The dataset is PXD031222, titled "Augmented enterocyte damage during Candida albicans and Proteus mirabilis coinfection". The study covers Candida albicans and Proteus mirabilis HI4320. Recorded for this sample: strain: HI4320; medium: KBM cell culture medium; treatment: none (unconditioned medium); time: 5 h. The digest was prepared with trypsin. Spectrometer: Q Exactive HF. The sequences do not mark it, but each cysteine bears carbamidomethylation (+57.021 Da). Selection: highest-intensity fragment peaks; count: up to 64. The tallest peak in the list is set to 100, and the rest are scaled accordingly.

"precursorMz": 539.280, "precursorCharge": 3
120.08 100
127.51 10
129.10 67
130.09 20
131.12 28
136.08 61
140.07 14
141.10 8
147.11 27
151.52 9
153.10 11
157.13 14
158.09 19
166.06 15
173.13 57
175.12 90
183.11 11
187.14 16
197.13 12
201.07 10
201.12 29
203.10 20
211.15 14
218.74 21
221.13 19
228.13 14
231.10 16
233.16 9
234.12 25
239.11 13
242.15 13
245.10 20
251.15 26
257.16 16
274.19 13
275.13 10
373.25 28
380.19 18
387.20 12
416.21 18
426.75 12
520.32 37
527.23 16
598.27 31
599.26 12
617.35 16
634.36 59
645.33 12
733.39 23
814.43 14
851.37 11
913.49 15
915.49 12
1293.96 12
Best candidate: LHEM(ox)APSSLNFVVR (confidence 99%)
Modifications: oxidation on M4 | Chemical formula: C71H114N20O21S | Calculated mass: 1614.8188 Da | Matched intensity: 39% | Backbone bonds with an ion: 9 of 13 | From protein: Small-conductance mechanosensitive channel (PMI2038, B4F0Y1) | Species: Proteus mirabilis | Precursor neutral mass: 1614.818 Da
Fragment matches:
mz,ion
120.08,imm. F
158.09,y1-NH3
175.12,y1
251.15,b2
257.16,y2-NH3
274.19,y2
373.25,y3
380.19,b3
520.32,y4
527.23,b4
598.27,b5
617.35,y5-NH3
634.36,y5
851.37,b8-H2O